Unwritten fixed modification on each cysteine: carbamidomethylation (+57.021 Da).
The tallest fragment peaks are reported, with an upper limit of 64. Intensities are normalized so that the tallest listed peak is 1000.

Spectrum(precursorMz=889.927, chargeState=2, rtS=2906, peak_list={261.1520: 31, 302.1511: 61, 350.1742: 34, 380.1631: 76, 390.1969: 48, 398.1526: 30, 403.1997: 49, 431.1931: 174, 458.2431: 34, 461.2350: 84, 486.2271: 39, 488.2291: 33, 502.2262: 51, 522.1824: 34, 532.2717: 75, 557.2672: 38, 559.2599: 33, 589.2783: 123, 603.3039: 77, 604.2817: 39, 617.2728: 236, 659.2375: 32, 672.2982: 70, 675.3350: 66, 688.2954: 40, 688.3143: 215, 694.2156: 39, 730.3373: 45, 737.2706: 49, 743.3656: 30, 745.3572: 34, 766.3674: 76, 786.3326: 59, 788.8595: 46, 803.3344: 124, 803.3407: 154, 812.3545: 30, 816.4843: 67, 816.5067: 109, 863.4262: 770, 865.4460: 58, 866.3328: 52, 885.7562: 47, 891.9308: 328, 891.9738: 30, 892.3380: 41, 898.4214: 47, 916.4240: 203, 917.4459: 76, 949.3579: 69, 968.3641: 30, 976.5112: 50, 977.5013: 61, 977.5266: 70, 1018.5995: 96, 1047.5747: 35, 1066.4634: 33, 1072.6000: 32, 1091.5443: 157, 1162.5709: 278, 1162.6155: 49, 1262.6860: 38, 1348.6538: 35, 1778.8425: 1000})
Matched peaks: {"261.15": "y3", "390.20": "y4", "461.24": "y5", "532.27": "y6", "603.30": "y7", "766.37": "y8", "863.43": "y9", "976.51": "y10", "1091.54": "y11", "1162.57": "y12", "1348.65": "y13", "302.15": "b3", "431.19": "b4", "617.27": "b5", "688.31": "b6", "803.34": "b7", "916.42": "b8", "730.34": "y14-H2O++", "898.42": "b8-H2O", "403.20": "a4", "589.28": "a5", "1778.84": "p"}
Assignment: MGLEWADIPYAAAEGGK 99%
Modifications: none | Intensity explained: 63% | Bonds covered: 12 of 16 | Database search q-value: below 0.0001 | Protein match: Amino acid permease (CCNA_01242, A0A0H3C7N3) | Observed mass: 1777.839 Da

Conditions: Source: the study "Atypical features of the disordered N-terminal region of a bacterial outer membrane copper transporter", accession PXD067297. The sample originates from Caulobacter vibrioides NA1000. Digestion was done with trypsin. Measurements were performed with timsTOF Pro as the instrument.